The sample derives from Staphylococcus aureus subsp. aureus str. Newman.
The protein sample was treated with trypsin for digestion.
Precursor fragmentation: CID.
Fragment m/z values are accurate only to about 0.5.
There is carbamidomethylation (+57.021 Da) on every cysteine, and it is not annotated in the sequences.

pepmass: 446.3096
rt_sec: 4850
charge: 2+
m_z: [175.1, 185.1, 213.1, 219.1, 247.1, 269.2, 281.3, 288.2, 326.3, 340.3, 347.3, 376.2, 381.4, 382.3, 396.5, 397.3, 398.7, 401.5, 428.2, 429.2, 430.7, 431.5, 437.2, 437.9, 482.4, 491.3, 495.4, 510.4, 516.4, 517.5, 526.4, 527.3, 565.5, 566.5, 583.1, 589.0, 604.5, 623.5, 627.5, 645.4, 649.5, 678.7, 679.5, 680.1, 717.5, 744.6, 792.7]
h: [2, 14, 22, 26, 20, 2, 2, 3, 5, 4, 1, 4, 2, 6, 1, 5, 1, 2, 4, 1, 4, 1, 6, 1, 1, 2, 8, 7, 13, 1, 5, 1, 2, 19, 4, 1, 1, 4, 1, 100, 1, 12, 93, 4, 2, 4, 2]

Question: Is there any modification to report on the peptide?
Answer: Yes - a heavy SILAC label on K8.

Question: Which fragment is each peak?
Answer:
269.2,y2
382.3,y3
495.4,y4
566.5,y5
679.5,y6
340.3,y6^2+
792.7,y7
213.1,b2
326.3,b3
397.3,b4
510.4,b5
623.5,b6
185.1,a2

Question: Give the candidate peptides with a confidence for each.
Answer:
#1 VLLALINK[Label:13C(6)15N(2)], probability 0.99

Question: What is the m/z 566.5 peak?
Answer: It is y5 at m/z 566.5: the last 5 residues (ALINK), charge 1+.

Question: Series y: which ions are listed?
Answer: y2, y3, y4, y5, y6 and y7.

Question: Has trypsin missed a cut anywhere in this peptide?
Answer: The peptide contains none.

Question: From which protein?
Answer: Adenylosuccinate lyase (purB, Q99SX9), residues 357 to 364.